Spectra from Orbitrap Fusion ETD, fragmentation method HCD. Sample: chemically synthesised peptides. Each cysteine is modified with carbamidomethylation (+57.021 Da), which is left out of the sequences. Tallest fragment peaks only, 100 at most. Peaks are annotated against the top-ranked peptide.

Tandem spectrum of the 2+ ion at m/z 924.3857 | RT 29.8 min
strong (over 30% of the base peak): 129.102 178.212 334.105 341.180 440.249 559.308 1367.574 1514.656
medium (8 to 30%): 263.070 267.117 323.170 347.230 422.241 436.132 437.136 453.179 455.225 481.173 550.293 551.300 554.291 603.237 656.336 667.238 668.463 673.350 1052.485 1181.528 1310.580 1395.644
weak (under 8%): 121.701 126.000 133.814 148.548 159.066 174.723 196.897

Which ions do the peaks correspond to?
347.230 y(3)+ | 559.308 y(5)+ | 673.350 y(6)+ | 1052.485 y(9)+ | 1181.528 y(10)+ | 1310.580 y(11)+ | 1367.574 y(12)+ | 1514.656 y(13)+ | 334.105 b(3)+ | 481.173 b(4)+ | 667.238 b(6)+ | 603.237 b(6)-CH4SO+ | 453.179 a(4)+ | 263.070 DM[Oxidation] internal | 341.180 PDK internal | 440.249 PDKV internal | 455.225 NPDK internal

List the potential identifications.
ADM[Oxidation]FGEEESYNPDKVT
Reliability: 99%

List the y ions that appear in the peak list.
y3, y5, y6, y9, y10, y11, y12 and y13.